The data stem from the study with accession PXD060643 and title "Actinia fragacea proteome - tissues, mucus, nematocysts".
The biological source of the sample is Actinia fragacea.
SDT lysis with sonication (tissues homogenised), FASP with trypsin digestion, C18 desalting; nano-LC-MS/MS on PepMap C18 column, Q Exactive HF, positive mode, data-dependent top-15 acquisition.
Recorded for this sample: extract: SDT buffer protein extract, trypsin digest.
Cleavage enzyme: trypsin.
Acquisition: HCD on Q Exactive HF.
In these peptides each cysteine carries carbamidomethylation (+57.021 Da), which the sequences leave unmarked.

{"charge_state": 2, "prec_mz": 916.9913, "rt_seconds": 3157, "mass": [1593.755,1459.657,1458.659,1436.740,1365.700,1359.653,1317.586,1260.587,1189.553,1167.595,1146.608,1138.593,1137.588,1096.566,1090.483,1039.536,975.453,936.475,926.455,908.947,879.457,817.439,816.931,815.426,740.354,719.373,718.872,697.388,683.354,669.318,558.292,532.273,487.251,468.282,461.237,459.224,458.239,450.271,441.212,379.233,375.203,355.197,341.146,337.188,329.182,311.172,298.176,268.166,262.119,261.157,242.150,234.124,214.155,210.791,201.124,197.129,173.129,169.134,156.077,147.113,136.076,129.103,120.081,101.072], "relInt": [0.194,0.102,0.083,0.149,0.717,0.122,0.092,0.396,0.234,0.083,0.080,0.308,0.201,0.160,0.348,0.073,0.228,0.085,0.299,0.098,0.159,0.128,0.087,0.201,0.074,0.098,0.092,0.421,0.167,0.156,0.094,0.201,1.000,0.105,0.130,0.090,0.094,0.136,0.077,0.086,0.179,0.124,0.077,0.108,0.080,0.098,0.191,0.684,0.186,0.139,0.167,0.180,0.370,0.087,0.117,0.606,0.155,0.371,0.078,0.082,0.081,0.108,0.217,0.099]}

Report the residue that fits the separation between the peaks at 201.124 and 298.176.
The spacing of 97.052 matches proline (P), whose residue mass is 97.053.

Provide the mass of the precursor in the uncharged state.
The m/z less the proton mass (1.00728), all multiplied by 2, is 1831.968 Da.

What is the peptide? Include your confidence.
SLPVAPTAGIGGDPIPENK (prob. 99%)

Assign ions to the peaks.
147.113 -> y1+; 261.157 -> y2+; 487.251 -> y4+; 697.388 -> y6+; 926.455 -> y9+; 1039.536 -> y10+; 1096.566 -> y11+; 1167.595 -> y12+; 1365.700 -> y14+; 683.354 -> y14++; 1436.740 -> y15+; 718.872 -> y15++; 816.931 -> y17++; 201.124 -> b2+; 298.176 -> b3+; 468.282 -> b5+; 129.103 -> y1-H2O+; 379.233 -> b4-H2O+; 450.271 -> b5-H2O+; 173.129 -> a2+; 242.150 -> AGI internal; 268.166 -> PVA internal; 341.146 -> PEN internal; 719.373 -> y15++ M+1; 817.439 -> y17++ M+1

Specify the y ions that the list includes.
y1, y2, y4, y6, y9, y10, y11, y12, y14, y15 and y17.